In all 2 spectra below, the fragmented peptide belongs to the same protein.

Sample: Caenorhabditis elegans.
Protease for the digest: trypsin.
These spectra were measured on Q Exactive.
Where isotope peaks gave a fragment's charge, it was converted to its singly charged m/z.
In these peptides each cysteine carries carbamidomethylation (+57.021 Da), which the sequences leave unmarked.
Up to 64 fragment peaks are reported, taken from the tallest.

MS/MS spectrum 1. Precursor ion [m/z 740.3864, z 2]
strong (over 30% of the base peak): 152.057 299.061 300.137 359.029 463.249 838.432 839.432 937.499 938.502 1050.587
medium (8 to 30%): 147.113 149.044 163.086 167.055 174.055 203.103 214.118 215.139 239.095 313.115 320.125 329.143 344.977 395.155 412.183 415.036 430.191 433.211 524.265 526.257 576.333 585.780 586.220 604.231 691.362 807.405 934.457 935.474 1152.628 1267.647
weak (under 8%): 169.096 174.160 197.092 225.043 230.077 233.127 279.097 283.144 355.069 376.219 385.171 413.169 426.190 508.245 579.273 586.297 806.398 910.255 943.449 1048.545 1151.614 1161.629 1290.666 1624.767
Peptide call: VNDTIVFN[Deamidated]ISTQK
Assignment confidence: 99%
Assignments: 147.113 is y1, 197.092 is b2-17, 214.118 is b2, 329.143 is b3, 376.219 is y3, 412.183 is b4-18, 413.169 is b4-17, 430.191 is b4, 463.249 is y4, 526.257 is b5-17, 576.333 is y5, 691.362 is y6, 838.432 is y7, 937.499 is y8, 1050.587 is y9, 1151.614 is y10

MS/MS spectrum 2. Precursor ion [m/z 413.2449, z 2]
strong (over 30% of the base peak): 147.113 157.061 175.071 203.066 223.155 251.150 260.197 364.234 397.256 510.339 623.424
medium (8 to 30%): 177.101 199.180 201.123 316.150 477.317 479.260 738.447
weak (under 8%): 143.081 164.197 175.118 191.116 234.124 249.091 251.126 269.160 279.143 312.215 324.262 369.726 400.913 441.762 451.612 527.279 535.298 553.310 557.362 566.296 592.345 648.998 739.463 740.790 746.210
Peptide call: SDIIHIK
Assignment confidence: 99%
Assignments: 147.113 is y1, 175.071 is a2, 203.066 is b2, 223.155 is internal-IH-28, 251.150 is internal-IH, 260.197 is y2, 312.215 is y5^2, 316.150 is b3, 364.234 is internal-IIH, 369.726 is y6^2, 397.256 is y3, 477.317 is internal-IIHI, 479.260 is internal-DIIH, 510.339 is y4, 566.296 is b5, 623.424 is y5, 738.447 is y6

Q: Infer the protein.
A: Small ribosomal subunit protein eS4 (rps-4, Q9N3X2).

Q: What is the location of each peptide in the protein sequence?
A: VNDTIVFNISTQK (155-167), SDIIHIK (204-210).

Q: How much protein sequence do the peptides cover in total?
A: The peptides cover 20 of the 259 residues, i.e. 8%.